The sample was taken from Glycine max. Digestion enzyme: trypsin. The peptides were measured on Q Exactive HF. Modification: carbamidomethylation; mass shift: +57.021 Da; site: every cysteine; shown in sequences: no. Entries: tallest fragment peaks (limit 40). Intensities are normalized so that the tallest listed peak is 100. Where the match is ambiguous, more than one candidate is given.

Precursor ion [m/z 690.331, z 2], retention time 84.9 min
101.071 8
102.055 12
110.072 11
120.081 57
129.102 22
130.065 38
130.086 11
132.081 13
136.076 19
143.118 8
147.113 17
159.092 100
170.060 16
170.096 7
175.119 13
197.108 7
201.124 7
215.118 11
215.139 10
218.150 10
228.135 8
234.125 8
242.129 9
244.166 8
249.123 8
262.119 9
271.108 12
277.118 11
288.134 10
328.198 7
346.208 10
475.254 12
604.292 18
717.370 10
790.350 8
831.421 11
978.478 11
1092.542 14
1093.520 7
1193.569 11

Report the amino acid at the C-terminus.
K, that is, lysine.

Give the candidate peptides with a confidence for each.
WTNFNLEEQAK, probability 99%

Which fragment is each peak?
  101.07 imm. Q
  102.06 imm. E
  120.08 imm. F
  129.10 y1-H2O
  130.09 y1-NH3
  147.11 y1
  159.09 imm. W
  201.12 y2-NH3
  218.15 y2
  228.14 internal NL
  234.13 internal NF-CO
  262.12 internal NF
  288.13 b2
  328.20 y3-H2O
  346.21 y3
  475.25 y4
  604.29 y5
  717.37 y6
  831.42 y7
  978.48 y8
  1092.54 y9
  1193.57 y10

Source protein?
UDP-glucose 4,6-dehydratase (LOC100775641, I1LVA7), residues 617 to 627.

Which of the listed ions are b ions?
b2.

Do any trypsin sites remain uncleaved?
The peptide contains none.